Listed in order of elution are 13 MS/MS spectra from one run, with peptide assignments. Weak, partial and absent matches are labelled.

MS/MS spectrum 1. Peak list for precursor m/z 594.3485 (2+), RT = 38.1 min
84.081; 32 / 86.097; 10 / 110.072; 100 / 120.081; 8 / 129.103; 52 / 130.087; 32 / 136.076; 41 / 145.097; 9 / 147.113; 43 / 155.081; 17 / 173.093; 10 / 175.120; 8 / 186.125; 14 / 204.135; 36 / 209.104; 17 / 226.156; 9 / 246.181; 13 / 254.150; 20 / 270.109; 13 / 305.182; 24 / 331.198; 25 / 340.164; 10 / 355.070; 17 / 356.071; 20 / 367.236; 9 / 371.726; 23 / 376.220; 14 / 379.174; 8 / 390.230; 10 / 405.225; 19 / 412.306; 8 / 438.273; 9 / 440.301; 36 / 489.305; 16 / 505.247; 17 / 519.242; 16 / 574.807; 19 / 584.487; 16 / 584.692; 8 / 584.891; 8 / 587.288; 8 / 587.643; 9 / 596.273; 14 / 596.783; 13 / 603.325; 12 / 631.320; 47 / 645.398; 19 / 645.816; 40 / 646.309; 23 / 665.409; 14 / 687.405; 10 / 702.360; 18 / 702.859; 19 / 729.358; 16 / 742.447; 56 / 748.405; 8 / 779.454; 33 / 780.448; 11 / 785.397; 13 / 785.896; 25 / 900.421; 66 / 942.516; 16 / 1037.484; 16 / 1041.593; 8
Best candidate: RGLIPQNYVK
Confidence: confident
Assignments: 129.103 (y1-H2O+), 147.113 (y1+), 136.076 (Y immonium), 440.301 (b4+), 779.454 (b7+), 130.087 (y1-NH3+), 84.081 (K-NH3 immonium), 942.516 (b8+), 665.409 (b6+), 246.181 (y2+), 390.230 (b7++), 86.097 (L/I immonium), 412.306 (a4+), 1041.593 (b9+), 748.405 (y6+)
Likely interfering peptide: RTFPEPGDHPGVLATGK, charge 3, m/z 593.64; its peaks: 204.135 (y2+), 305.182 (y3+), 376.220 (y4+), 405.225 (b3+), 489.305 (y5+), 631.320 (b5+), 645.398 (y7+), 742.447 (y8+), 785.397 (b7+), 900.421 (b8+), 1037.484 (b9+)

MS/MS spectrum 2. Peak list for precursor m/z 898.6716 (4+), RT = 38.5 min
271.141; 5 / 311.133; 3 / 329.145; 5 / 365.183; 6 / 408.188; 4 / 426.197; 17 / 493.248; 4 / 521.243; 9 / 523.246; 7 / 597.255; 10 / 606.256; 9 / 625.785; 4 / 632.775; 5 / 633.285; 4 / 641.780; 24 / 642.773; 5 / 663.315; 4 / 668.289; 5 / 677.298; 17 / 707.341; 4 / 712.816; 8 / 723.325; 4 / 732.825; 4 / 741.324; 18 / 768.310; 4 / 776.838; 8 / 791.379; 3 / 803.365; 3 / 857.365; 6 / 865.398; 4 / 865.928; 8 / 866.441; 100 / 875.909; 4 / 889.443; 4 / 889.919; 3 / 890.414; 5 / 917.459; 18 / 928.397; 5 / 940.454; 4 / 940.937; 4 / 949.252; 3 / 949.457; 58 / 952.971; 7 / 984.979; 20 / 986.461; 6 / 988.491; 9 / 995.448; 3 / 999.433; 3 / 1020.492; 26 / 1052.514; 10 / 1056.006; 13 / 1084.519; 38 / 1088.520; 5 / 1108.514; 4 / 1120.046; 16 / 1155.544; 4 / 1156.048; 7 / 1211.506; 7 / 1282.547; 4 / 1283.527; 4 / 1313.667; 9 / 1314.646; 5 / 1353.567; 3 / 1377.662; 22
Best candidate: SSGPPPPSGSSGSEAAAGAAAPASQHPATGTGAVQTEAM(+15.99)K
Confidence: probable
Assignments: 949.457 (y19++), 1084.519 (y23++), 1020.492 (y21++), 1377.662 (y14+), 984.979 (y20++), 917.459 (y19-CH4SO++), 426.197 (b5+), 1120.046 (y24++), 1056.006 (y22++), 1052.514 (y23-CH4SO++), 521.243 (internal-PASQH), 1313.667 (y14-CH4SO+), 988.491 (y21-CH4SO++), 1211.506 (b14+), 952.971 (y20-CH4SO++), 523.246 (b6+), 1156.048 (y25++ M+1), 365.183 (y3+), 1088.520 (y36+++), 271.141 (internal-AAAG), 329.145 (b4+), 1108.514 (y11+), 723.325 (y6+), 408.188 (b5-H2O+), 1282.547 (b15+), 865.398 (y17++), 940.454 (y19-H2O++), 1155.544 (y25++), 940.937 (y19-NH3++), 707.341 (b8+), 1353.567 (b16+), 311.133 (b4-H2O+), 995.448 (b12+)

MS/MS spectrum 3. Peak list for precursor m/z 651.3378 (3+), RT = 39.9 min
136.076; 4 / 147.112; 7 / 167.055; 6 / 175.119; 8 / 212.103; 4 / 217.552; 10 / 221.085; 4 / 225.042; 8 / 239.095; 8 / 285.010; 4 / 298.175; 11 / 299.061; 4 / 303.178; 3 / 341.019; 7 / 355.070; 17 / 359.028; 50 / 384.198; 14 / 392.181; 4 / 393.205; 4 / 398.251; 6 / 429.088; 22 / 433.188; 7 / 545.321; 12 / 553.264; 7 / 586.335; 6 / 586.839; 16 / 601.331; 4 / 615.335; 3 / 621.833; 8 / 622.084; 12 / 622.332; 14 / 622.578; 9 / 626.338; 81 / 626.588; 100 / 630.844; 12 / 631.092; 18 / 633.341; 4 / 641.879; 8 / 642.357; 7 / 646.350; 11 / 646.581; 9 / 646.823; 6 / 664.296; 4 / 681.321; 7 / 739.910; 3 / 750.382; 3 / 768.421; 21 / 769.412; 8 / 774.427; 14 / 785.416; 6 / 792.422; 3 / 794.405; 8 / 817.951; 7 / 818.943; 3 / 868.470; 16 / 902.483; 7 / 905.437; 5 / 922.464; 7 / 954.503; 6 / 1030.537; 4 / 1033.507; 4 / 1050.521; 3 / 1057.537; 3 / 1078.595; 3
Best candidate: RQIFTQQQQLQDYQK
Confidence: probable
Assignments: 774.427 (b6+), 545.321 (b4+), 794.405 (y6+), 922.464 (y7+), 902.483 (b7+), 147.112 (y1+), 553.264 (y4+), 681.321 (y5+), 398.251 (b3+), 905.437 (y7-NH3+), 664.296 (y5-NH3+), 136.076 (Y immonium), 1030.537 (b8+), 1050.521 (y8+)

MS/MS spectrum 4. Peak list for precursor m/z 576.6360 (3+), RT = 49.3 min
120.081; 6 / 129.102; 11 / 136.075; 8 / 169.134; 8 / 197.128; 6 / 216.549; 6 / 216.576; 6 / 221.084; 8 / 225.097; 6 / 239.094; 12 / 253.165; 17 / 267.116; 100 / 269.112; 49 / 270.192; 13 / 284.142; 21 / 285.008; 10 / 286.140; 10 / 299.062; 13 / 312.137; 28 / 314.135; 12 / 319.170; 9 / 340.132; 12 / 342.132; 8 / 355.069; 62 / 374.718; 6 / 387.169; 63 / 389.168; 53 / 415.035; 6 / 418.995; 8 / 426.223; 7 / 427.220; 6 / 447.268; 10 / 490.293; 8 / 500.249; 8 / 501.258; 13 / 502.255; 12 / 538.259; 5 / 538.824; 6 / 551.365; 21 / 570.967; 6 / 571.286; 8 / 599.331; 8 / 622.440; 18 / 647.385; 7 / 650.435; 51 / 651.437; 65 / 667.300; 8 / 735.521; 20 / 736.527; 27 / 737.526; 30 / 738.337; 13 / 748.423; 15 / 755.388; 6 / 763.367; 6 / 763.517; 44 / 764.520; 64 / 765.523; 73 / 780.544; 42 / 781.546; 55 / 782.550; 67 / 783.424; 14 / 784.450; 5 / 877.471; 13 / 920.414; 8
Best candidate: HSEALEALETSIKGSR
Confidence: probable
Assignments: 748.423 (y7+), 877.471 (y8+), 738.337 (b7+), 447.268 (y4+), 319.170 (y3+), 667.300 (b6+), 647.385 (y6+), 225.097 (b2+), 374.718 (y7++), 538.259 (b5+)

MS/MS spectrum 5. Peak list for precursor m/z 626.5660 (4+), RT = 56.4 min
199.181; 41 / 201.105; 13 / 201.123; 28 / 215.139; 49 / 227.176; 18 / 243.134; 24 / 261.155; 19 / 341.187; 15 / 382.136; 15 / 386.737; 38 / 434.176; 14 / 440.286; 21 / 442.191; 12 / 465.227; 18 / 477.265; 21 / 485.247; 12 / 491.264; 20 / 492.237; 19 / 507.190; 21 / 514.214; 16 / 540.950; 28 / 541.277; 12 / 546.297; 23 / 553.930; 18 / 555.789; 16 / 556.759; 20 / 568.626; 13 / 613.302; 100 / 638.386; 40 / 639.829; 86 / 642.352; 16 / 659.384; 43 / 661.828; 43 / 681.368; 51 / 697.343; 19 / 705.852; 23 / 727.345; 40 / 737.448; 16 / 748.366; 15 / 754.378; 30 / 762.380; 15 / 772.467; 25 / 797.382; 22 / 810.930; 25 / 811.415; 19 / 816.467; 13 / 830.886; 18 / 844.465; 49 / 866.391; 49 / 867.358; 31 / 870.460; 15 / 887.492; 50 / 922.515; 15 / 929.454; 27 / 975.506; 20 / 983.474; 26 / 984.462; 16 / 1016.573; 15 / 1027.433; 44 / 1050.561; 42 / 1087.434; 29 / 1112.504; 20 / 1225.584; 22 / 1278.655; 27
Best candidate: LEQFRVAHEDPMYDIIRENK
Confidence: confident
Assignments: 613.302 (b10++), 639.829 (y10++), 887.492 (y7+), 215.139 (a2+), 866.391 (b14++), 844.465 (b7+), 661.828 (b11++), 659.384 (y5+), 1050.561 (y8+), 199.181 (internal-II-CO), 727.345 (b12++), 386.737 (y6++), 754.378 (y18+++), 1278.655 (y10+), 772.467 (y6+), 243.134 (b2+), 546.297 (y4+), 797.382 (y19+++), 1225.584 (b10+), 507.190 (internal-DPMY), 491.264 (b8++), 261.155 (y2+), 697.343 (y11++), 553.930 (y13+++), 465.227 (y11+++), 227.176 (internal-II), 555.789 (b9++), 642.352 (y5-NH3+), 748.366 (b18+++), 870.460 (y7-NH3+), 382.136 (internal-HED), 816.467 (a7+)

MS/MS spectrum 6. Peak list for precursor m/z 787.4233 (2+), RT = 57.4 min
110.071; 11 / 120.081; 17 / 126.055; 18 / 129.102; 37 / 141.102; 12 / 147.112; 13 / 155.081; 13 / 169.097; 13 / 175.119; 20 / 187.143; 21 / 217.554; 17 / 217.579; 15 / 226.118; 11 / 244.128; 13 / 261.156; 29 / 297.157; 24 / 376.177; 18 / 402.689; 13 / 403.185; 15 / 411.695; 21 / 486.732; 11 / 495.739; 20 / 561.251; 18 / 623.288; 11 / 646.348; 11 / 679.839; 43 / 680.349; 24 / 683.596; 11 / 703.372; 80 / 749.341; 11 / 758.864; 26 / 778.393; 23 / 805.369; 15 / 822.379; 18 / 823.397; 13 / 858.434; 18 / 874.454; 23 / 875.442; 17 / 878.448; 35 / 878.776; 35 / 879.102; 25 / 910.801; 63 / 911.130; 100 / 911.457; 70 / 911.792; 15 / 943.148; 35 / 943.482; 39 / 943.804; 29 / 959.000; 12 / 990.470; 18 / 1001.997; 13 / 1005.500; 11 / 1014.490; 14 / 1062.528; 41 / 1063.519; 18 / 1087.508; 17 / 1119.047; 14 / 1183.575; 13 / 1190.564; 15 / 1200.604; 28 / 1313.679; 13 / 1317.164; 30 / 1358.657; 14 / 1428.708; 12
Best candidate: EFVRQYYTLLNK
Confidence: probable
Assignments: 129.102 (y1-H2O+), 261.156 (y2+), 1200.604 (b9+), 1087.508 (b8+), 120.081 (F immonium), 1313.679 (b10+), 823.397 (b6+), 1183.575 (b9-NH3+), 147.112 (y1+), 244.128 (y2-NH3+)
Likely interfering peptide: QQHQTQAVSVPPPGLESFSSLAKPRESTAGDGPSTVSR, charge 5, m/z 787.60; its peaks: 175.119 (y1+), 623.288 (b5+), 646.348 (y6+), 703.372 (y7+), 822.379 (b7+)

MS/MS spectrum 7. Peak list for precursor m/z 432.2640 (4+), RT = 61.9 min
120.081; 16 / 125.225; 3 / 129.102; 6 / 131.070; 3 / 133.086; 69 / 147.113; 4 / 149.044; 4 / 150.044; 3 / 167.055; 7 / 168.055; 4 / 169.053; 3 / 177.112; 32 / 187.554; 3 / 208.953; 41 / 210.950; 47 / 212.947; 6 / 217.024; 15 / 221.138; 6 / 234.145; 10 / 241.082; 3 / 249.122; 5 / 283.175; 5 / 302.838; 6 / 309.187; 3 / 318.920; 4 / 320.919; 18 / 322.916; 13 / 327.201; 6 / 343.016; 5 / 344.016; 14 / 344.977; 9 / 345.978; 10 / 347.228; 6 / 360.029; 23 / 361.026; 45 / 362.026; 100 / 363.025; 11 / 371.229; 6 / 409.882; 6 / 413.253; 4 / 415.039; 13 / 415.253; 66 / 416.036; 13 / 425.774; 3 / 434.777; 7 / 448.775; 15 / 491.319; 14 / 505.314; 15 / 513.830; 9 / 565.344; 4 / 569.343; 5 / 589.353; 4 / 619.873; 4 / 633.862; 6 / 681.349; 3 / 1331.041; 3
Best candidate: IRGSLARAALQELLSK
Confidence: probable
Assignments: 505.314 (b10++), 448.775 (b9++), 234.145 (y2+), 347.228 (y3+), 633.862 (b12++), 129.102 (y1-H2O+), 569.343 (b11++), 147.113 (y1+), 589.353 (y5+), 413.253 (b8++)

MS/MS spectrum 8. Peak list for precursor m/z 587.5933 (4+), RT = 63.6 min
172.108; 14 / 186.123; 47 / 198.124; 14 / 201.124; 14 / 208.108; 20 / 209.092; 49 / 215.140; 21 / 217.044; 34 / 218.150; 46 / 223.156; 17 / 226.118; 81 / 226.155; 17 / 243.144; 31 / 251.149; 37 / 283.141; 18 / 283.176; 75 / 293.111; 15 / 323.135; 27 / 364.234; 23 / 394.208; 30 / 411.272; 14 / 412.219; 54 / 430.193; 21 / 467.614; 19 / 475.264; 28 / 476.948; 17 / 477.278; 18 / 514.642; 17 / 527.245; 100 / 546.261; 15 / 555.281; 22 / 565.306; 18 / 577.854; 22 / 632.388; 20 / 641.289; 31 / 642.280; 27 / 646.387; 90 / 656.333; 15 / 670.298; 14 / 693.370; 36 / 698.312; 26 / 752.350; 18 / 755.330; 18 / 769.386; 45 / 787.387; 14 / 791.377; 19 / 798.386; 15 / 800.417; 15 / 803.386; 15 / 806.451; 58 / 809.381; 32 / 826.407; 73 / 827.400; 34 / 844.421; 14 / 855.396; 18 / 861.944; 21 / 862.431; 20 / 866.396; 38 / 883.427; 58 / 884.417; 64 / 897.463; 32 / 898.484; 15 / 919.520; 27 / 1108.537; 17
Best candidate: RRELLPLIYHHLLQAGYVR
Confidence: probable
Assignments: 646.387 (b10++), 806.451 (y7+), 693.370 (y6+), 919.520 (y8+), 577.854 (b9++), 477.278 (b11+++ M+1), 565.306 (y5+), 476.948 (b11+++), 514.642 (b12+++)

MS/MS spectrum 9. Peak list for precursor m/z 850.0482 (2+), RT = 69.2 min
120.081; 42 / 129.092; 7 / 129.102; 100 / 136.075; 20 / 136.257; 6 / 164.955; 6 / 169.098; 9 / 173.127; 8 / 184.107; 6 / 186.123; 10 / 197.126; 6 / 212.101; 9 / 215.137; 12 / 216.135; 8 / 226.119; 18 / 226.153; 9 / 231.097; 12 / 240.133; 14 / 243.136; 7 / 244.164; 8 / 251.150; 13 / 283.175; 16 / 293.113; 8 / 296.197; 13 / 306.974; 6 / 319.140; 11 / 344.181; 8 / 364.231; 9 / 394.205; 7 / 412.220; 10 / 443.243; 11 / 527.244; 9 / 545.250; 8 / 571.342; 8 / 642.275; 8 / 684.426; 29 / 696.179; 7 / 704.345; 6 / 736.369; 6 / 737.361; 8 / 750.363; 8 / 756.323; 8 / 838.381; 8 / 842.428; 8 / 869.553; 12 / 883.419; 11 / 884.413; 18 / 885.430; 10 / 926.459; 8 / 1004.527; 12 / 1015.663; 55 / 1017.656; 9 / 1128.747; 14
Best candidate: VTLEKLPPVLVLHLK
Confidence: possible
Assignments: 129.102 (y1-H2O+), 1015.663 (y9+), 684.426 (b6+), 1128.747 (y10+), 296.197 (b3-H2O+), 571.342 (b5+), 173.127 (a2+)

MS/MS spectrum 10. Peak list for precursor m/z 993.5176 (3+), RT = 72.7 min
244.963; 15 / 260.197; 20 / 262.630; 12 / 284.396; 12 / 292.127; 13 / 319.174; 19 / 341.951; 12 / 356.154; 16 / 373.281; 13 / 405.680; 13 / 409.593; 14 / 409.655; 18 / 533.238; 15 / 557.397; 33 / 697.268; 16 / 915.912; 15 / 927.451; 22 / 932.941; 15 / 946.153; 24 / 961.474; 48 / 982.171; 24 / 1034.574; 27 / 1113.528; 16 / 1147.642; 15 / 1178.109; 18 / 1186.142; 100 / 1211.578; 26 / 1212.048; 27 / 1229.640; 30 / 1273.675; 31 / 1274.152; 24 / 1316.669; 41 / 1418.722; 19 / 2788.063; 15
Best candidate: AAGFSSSPSWEGRKGPQTLSFQDIALLK
Confidence: probable
Assignments: 1186.142 (y21++), 1316.669 (y24++), 557.397 (y5+), 1229.640 (y22++), 1034.574 (y9+), 1211.578 (b23++), 946.153 (y26+++), 260.197 (y2+), 1418.722 (y26++), 1147.642 (y10+), 292.127 (internal-GFS), 373.281 (y3+)

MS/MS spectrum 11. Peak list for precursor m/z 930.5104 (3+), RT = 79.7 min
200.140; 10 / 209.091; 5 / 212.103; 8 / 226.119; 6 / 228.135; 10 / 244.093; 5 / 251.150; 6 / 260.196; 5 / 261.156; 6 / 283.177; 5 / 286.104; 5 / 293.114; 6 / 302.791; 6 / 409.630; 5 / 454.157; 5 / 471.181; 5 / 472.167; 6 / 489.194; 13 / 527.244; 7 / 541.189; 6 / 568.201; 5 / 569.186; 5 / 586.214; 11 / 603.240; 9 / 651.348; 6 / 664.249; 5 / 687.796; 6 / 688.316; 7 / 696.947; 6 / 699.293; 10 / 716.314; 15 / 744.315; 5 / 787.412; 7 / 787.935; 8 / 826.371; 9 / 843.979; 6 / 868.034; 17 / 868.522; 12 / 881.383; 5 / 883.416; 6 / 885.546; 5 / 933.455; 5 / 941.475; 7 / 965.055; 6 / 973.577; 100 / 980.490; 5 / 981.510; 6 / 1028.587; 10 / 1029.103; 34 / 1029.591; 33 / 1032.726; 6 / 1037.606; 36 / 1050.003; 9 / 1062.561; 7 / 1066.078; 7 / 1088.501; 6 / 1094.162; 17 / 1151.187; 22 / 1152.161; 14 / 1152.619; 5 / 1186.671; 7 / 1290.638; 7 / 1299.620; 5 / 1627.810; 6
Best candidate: SSENANIQPNPGLILRAEPTVTNILK
Confidence: probable
Assignments: 973.577 (y18++), 1037.606 (y19++), 1029.103 (y19-NH3++), 1151.187 (y21++), 868.034 (y16++), 1094.162 (y20++), 716.314 (b7+), 489.194 (b5+), 868.522 (y8-NH3+), 586.214 (b6-NH3+), 1028.587 (y19-H2O++), 699.293 (b7-NH3+), 228.135 (internal-NI), 200.140 (internal-NI-CO), 603.240 (b6+), 826.371 (b8-H2O+), 212.103 (internal-PN), 1186.671 (y22++), 226.119 (internal-QP), 472.167 (b5-NH3+), 965.055 (y18-NH3++), 885.546 (y8+), 286.104 (b3-H2O+), 471.181 (b5-H2O+), 244.093 (internal-EN), 260.196 (y2+)

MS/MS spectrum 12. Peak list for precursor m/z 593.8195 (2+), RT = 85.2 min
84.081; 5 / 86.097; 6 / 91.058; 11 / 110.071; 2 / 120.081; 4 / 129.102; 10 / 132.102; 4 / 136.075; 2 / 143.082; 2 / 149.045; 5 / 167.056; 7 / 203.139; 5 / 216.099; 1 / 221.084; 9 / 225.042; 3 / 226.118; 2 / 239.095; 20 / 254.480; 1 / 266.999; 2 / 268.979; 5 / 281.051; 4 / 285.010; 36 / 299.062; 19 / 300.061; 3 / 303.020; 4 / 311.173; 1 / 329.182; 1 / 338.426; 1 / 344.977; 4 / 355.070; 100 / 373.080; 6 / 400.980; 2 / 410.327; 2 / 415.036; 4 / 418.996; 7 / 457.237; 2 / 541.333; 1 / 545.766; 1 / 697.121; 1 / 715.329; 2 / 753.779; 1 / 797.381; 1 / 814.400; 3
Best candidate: NTIQEEVVAAL
Confidence: probable
Assignments: 86.097 (L/I immonium), 203.139 (y2+), 132.102 (y1+), 814.400 (b7+), 715.329 (b6+), 457.237 (b4+), 216.099 (b2+), 797.381 (b7-NH3+), 311.173 (b3-H2O+), 329.182 (b3+)

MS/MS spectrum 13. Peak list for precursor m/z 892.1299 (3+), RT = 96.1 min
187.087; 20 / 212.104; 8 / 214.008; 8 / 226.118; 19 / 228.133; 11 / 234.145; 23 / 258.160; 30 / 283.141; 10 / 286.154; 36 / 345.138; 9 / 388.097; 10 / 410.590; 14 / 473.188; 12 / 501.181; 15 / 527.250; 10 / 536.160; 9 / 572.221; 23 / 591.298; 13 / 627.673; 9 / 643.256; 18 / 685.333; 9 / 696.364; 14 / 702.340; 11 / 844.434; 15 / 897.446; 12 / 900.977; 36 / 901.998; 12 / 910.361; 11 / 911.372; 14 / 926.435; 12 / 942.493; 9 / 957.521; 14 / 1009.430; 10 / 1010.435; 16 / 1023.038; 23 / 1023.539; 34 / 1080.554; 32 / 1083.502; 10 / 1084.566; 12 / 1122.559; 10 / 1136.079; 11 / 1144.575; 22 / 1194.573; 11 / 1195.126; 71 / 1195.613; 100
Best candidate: VWTQDMILQVDDRAVSLIDLESK
Confidence: probable
Assignments: 1195.126 (y21++), 286.154 (b2+), 900.977 (y16++), 1023.539 (y18++ M+1), 1080.554 (y19++), 258.160 (a2+), 234.145 (y2+), 1023.038 (y18++), 1144.575 (y20++), 844.434 (y15++), 957.521 (y17++), 591.298 (y5+), 1136.079 (y20-NH3++), 345.138 (internal-TQD)

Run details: The sample was obtained from Mus musculus. Recorded for this sample: strain: NRAS-mutated mouse melanoma cells; material: cultured melanoma cells; medium: HAM F-12 with 10% fetal bovine serum; extract: anti-ARAF immunoprecipitation, on-bead tryptic digest. The protein sample was treated with trypsin for digestion. The fragmentation method was HCD, and the measurements were made on Q Exactive HF-X.